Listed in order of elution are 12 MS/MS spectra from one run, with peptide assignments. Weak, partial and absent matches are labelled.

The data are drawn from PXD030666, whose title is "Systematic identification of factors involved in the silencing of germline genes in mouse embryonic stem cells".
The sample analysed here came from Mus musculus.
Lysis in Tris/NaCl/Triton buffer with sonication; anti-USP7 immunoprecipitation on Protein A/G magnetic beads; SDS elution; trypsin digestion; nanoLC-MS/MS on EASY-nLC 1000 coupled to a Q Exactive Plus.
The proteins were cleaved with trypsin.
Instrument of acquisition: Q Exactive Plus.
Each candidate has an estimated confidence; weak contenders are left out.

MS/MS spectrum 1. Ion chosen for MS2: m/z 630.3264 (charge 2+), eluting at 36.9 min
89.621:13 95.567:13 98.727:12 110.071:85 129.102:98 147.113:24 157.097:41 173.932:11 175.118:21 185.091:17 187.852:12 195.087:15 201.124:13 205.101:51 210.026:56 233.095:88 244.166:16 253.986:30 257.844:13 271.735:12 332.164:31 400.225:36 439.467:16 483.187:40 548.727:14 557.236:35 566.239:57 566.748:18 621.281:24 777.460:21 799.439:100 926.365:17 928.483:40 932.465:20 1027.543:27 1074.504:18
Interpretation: TMVEPPPGKGPK with a sodium ion in place of a proton (+21.982 Da); the site is not settled 0.40; or anything else 0.60
Fragment annotation:
- 147.113: y1+
- 244.166: y2+
- 777.460: y8+
- 928.483: y9+
- 1027.543: y10+
- 233.095: b2+
- 332.164: b3+
- 483.187: b4+
- 129.102: y1-H2O+
- 205.101: a2+

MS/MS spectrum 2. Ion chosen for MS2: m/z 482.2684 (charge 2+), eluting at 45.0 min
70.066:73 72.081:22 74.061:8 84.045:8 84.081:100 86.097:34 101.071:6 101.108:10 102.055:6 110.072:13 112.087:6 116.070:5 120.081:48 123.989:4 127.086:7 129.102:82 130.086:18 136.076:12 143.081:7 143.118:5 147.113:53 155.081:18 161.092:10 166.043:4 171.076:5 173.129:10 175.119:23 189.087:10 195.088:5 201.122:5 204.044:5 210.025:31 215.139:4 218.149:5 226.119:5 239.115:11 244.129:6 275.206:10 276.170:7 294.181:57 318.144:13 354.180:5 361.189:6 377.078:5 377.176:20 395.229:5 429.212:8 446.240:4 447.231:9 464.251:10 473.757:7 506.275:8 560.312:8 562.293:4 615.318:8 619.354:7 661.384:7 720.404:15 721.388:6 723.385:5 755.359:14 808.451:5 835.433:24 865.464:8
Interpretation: KDTLMISR 0.90
Cleavages seen: 5 of 7
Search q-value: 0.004
Fragment annotation:
- 175.119: y1+
- 506.275: y4+
- 619.354: y5+
- 720.404: y6+
- 835.433: y7+
- 244.129: b2+
- 226.119: b2-H2O+
- 101.108: a1+
- 473.757: parent-NH3++
- 74.061: immonium T
- 84.081: immonium K-NH3
- 86.097: immonium L/I
- 112.087: immonium R-NH3

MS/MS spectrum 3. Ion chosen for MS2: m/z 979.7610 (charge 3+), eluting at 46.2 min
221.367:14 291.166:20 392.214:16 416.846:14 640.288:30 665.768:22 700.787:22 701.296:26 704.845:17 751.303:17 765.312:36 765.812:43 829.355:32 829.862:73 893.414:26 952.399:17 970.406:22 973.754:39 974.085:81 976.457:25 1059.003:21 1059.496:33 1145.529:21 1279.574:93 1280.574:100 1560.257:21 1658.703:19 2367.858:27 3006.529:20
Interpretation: MENC[Carbamidomethyl]LGDSRHEAEKPETSENTETSGK with an M+1 precursor 0.60; or anything else 0.40
Fragment annotation:
- 291.166: y3+
- 392.214: y4+
- 1279.574: y12+
- 640.288: y12++
- 1059.003: y19++
- 700.787: b12++
- 765.312: b13++
- 829.355: b14++
- 973.754: parent-NH3+++
- 765.812: b13++ iso1
- 829.862: b14++ iso1
- 974.085: parent-NH3+++ iso1
- 1059.496: y19++ iso1
- 1280.574: y12+ iso1

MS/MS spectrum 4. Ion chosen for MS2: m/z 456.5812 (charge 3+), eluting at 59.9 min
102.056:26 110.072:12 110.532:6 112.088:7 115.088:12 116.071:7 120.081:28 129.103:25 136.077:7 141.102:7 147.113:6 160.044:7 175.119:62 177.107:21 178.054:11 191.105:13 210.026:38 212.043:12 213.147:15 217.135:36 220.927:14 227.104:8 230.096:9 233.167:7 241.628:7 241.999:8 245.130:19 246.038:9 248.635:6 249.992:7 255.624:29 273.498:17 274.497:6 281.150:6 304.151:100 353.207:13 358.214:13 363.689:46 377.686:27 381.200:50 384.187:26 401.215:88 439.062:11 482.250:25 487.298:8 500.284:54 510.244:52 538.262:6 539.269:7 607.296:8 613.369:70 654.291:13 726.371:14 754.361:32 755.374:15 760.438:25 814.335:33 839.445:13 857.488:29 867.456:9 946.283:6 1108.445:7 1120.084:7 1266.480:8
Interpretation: RSHEPFIVPER with an M+1 precursor 0.99
Cleavages seen: 7 of 10
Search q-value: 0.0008
Protein's organism: Mus musculus
Fragment annotation:
- 175.119: y1+
- 401.215: y3+
- 500.284: y4+
- 613.369: y5+
- 760.438: y6+
- 857.488: y7+
- 381.200: b3+
- 191.105: b3++
- 510.244: b4+
- 255.624: b4++
- 607.296: b5+
- 304.151: b5++
- 754.361: b6+
- 377.686: b6++
- 867.456: b7+
- 384.187: y3-NH3+
- 353.207: a3+
- 482.250: a4+
- 726.371: a6+
- 217.135: internal PF-CO
- 227.104: internal EP
- 245.130: internal PF
- 358.214: internal PFI
- 102.056: immonium E
- 110.072: immonium H
- 112.088: immonium R-NH3
- 120.081: immonium F

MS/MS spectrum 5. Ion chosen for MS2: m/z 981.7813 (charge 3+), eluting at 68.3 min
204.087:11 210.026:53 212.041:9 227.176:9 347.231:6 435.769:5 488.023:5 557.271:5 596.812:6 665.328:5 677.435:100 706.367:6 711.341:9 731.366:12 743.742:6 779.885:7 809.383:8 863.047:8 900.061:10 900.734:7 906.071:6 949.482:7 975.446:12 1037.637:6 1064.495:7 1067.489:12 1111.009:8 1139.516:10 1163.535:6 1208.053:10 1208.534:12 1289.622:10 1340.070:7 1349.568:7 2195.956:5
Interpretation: ILEGDHGSPAGEIDDEDKDKDETETVK with an M+1 precursor 0.90
Cleavages seen: 11 of 26
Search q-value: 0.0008
Protein's organism: Mus musculus
Fragment annotation:
- 347.231: y3+
- 706.367: y6+
- 949.482: y8+
- 596.812: y10++
- 1067.489: y19++
- 1111.009: y20++
- 1139.516: y21++
- 1208.053: y22++
- 863.047: y24+++
- 906.071: y25+++
- 227.176: b2+
- 665.328: b6+
- 809.383: b8+
- 1163.535: b12+
- 1289.622: y11-H2O+
- 1349.568: y25-H2O++
- 1340.070: b25-H2O++
- 975.446: parent-H2O+++

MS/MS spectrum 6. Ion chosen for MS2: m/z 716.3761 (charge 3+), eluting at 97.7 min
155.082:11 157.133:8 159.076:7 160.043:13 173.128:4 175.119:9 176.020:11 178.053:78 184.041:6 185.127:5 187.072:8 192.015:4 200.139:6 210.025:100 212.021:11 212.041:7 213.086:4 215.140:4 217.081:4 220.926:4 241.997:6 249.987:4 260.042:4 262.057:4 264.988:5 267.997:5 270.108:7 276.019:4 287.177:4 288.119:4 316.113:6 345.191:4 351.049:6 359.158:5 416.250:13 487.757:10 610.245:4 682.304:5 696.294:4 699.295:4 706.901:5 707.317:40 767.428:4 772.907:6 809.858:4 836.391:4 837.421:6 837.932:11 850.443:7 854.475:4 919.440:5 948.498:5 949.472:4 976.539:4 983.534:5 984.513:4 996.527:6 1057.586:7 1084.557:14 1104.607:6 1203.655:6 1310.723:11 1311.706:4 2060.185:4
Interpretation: GPPDGAQNVLLTESTLHPATK with an M+1 precursor 0.90
Cleavages seen: 7 of 20
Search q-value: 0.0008
Protein's organism: Mus musculus
Fragment annotation:
- 416.250: y4+
- 767.428: y7+
- 854.475: y8+
- 1084.557: y10+
- 1310.723: y12+
- 996.527: y19++
- 155.082: b2+
- 836.391: b9+
- 949.472: b10+

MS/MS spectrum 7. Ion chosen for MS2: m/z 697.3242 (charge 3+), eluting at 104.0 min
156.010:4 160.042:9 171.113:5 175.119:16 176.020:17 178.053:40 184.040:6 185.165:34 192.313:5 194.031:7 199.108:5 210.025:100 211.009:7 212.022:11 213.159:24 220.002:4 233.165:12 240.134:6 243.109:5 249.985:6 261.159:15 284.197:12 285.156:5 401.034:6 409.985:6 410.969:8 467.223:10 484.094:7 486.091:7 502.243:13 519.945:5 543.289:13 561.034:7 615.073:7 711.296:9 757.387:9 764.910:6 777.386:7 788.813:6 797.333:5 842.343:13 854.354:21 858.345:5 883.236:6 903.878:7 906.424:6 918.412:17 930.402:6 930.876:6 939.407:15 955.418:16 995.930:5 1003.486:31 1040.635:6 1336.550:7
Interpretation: VLAVNQEN[Deamidated]EHLMEDYER 0.90
Cleavages seen: 11 of 16
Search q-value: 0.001
Protein's organism: Mus musculus
Fragment annotation:
- 175.119: y1+
- 467.223: y3+
- 711.296: y5+
- 842.343: y6+
- 955.418: y7+
- 1336.550: y10+
- 797.333: y12++
- 854.354: y13++
- 903.878: y14++
- 939.407: y15++
- 995.930: y16++
- 213.159: b2+
- 284.197: b3+
- 788.813: y12-NH3++
- 930.402: y15-H2O++
- 930.876: y15-NH3++
- 185.165: a2+
- 285.156: internal AVN

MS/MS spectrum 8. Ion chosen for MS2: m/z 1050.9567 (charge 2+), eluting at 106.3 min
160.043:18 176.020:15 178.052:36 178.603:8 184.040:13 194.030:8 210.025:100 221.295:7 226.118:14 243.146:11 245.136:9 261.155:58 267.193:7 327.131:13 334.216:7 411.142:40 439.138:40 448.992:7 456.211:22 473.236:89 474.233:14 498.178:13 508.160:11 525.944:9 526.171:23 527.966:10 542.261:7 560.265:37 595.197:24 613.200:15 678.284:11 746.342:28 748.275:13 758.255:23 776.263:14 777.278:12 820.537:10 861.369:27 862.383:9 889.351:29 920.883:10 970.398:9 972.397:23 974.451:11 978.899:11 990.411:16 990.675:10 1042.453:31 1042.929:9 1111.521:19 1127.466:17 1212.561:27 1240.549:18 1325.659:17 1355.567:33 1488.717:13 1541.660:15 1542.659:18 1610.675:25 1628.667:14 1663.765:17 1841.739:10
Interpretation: C[Pyro-carbamidomethyl]TGHSSYITHLDWSPDNK 0.70; or anything else 0.30
Fragment annotation:
- 261.155: y2+
- 473.236: y4+
- 560.265: y5+
- 746.342: y6+
- 861.369: y7+
- 974.451: y8+
- 1111.521: y9+
- 1212.561: y10+
- 1325.659: y11+
- 1488.717: y12+
- 439.138: b4+
- 526.171: b5+
- 613.200: b6+
- 776.263: b7+
- 889.351: b8+
- 990.411: b9+
- 1127.466: b10+
- 1240.549: b11+
- 1355.567: b12+
- 678.284: b12++
- 1541.660: b13+
- 1628.667: b14+
- 920.883: b16++
- 243.146: y2-H2O+
- 456.211: y4-NH3+
- 542.261: y5-H2O+
- 508.160: b5-H2O+
- 595.197: b6-H2O+
- 758.255: b7-H2O+
- 972.397: b9-H2O+
- 1610.675: b14-H2O+
- 411.142: a4+
- 498.178: a5+
- 748.275: a7+
- 1042.453: parent-NH3++
- 327.131: internal PDN
- 1542.659: b13+ iso1

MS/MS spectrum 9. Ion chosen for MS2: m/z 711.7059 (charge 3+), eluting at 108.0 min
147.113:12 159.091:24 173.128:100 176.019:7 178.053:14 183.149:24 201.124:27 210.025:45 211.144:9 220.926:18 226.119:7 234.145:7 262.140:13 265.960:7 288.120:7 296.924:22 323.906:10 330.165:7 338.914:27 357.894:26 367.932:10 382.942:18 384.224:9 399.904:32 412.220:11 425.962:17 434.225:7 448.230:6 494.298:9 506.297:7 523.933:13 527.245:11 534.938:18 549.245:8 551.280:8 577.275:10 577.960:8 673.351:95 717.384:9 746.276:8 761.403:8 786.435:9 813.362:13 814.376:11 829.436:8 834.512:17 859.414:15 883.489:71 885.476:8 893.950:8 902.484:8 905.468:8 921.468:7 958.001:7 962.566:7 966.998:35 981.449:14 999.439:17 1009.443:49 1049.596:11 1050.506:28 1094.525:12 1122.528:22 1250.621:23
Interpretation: SIEEQLGTEIKPIPSNIDK with a sodium ion in place of a proton (+21.982 Da); the site is not settled 0.90
Protein's organism: Mus musculus
Fragment annotation:
- 147.113: y1+
- 262.140: y2+
- 673.351: y6+
- 786.435: y7+
- 883.489: y8+
- 506.297: y9++
- 717.384: y13++
- 902.484: y16++
- 966.998: y17++
- 201.124: b2+
- 330.165: b3+
- 1009.443: b9+
- 1122.528: b10+
- 1250.621: b11+
- 829.436: y15-NH3++
- 958.001: y17-H2O++
- 173.128: a2+
- 981.449: a9+
- 183.149: internal PI-CO
- 211.144: internal PI
- 412.220: internal IPSN
- 527.245: internal PSNID

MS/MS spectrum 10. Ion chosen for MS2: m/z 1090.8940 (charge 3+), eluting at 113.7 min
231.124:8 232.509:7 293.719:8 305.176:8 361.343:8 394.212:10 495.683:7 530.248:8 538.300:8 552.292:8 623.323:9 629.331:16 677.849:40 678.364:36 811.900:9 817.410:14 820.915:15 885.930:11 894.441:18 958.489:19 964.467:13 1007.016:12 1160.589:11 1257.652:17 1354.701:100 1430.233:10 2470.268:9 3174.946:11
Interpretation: GKHASAAASKEDSWTLFKPPPVFPVDNSSAK with an M+1 precursor 0.90
Cleavages seen: 11 of 30
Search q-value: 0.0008
Protein's organism: Mus musculus
Fragment annotation:
- 305.176: y3+
- 817.410: y8+
- 964.467: y9+
- 1160.589: y11+
- 1257.652: y12+
- 629.331: y12++
- 1354.701: y13+
- 677.849: y13++
- 394.212: b4+
- 552.292: b6+
- 623.323: b7+
- 820.915: b16++
- 894.441: b17++
- 958.489: b18++
- 1007.016: b19++
- 1430.233: y27-NH3++
- 811.900: b16-H2O++
- 885.930: b17-NH3++
- 538.300: internal PPPVF

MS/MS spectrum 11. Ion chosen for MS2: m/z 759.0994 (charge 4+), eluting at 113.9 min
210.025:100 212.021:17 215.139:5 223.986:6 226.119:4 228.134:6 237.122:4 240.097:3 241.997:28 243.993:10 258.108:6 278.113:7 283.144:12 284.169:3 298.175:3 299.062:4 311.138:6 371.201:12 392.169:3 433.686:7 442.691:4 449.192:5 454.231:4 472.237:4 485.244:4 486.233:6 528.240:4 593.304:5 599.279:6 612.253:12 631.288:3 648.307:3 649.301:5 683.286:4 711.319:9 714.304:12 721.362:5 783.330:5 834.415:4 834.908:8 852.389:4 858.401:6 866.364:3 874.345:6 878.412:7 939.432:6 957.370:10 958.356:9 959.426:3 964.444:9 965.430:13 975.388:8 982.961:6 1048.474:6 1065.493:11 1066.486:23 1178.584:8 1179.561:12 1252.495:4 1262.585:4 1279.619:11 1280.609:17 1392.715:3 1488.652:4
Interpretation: TPQNSADC[Carbamidomethyl]TYNLSSTLTLTSTQYN[Deamidated]SHK 0.85; or TPQNSADC[Carbamidomethyl]TYNLSSTLTLTSTQ[Deamidated]YNSHK 0.10
The peaks do not settle the modification site.
Cleavages seen: 16 of 26
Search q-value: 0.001
Fragment annotation (top candidate):
- 284.169: y2+
- 371.201: y3+
- 486.233: y4+
- 649.301: y5+
- 878.412: y7+
- 965.430: y8+
- 1066.486: y9+
- 1179.561: y10+
- 1280.609: y11+
- 834.908: y15++
- 528.240: b5+
- 599.279: b6+
- 714.304: b7+
- 874.345: b8+
- 975.388: b9+
- 1252.495: b11+
- 631.288: y5-H2O+
- 1048.474: y9-H2O+
- 1262.585: y11-H2O+
- 957.370: b9-H2O+
- 958.356: b9-NH3+

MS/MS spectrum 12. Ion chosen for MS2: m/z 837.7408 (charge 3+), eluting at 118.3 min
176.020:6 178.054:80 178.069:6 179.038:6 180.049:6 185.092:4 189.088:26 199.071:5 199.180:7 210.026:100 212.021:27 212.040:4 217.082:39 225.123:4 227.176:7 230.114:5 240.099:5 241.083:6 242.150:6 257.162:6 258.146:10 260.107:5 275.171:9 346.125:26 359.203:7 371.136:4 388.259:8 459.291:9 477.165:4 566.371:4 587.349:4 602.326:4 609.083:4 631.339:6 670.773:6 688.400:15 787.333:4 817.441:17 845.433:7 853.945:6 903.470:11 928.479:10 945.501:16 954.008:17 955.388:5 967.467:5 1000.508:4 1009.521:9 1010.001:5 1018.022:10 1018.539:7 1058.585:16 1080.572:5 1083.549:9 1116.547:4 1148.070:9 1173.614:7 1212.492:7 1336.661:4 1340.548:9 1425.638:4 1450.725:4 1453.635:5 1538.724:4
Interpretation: SEEMQTVQQEQILQETQALQK with a sodium ion in place of a proton (+21.982 Da) (unlocalised) 0.90
Protein's organism: Mus musculus
Fragment annotation:
- 275.171: y2+
- 388.259: y3+
- 459.291: y4+
- 587.349: y5+
- 688.400: y6+
- 817.441: y7+
- 945.501: y8+
- 1058.585: y9+
- 1450.725: y12+
- 853.945: y14++
- 903.470: y15++
- 954.008: y16++
- 1018.022: y17++
- 1083.549: y18++
- 1148.070: y19++
- 217.082: b2+
- 346.125: b3+
- 477.165: b4+
- 1212.492: b10+
- 1340.548: b11+
- 1453.635: b12+
- 257.162: y2-H2O+
- 258.146: y2-NH3+
- 928.479: y8-NH3+
- 845.433: y14-NH3++
- 1009.521: y17-NH3++
- 199.071: b2-H2O+
- 787.333: b7-H2O+
- 189.088: a2+
- 1425.638: a12+
- 199.180: internal IL-CO
- 227.176: internal IL
- 230.114: internal QT
- 242.150: internal QI
- 260.107: internal MQ